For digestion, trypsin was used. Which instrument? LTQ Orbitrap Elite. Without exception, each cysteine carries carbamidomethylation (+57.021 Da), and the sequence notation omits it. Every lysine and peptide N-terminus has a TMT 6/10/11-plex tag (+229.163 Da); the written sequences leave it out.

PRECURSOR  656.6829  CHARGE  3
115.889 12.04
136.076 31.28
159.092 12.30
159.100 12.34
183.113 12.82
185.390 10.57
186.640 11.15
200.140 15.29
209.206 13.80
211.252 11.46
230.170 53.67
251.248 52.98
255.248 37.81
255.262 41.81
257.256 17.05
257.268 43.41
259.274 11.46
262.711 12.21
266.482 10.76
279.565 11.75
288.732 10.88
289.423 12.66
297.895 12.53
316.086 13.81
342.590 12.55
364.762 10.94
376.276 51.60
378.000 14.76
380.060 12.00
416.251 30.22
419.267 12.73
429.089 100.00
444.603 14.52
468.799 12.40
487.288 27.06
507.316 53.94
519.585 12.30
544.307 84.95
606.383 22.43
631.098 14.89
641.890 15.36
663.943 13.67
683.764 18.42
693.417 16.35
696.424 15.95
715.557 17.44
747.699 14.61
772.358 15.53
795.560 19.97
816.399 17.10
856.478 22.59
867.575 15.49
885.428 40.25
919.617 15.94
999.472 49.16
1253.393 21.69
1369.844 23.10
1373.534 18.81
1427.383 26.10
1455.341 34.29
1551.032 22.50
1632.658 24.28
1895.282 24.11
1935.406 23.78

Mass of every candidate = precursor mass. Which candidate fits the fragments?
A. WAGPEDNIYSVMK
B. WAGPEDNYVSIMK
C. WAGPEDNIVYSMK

Best fit: A
How many b and y ions match? 10 for A, 7 for B and 8 for C.

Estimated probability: 0.99
Marked peaks:
| m/z | ion |
|---|---|
| 136.076 | Imm-Y |
| 159.092 | Imm-W |
| 230.170 | whole tag |
| 376.276 | y1 |
| 416.251 | b1 |
| 487.288 | b2 |
| 507.316 | y2 |
| 544.307 | b3 |
| 606.383 | y3 |
| 693.417 | y4 |
| 856.478 | y5 |
| 885.428 | b6 |
| 999.472 | b7 |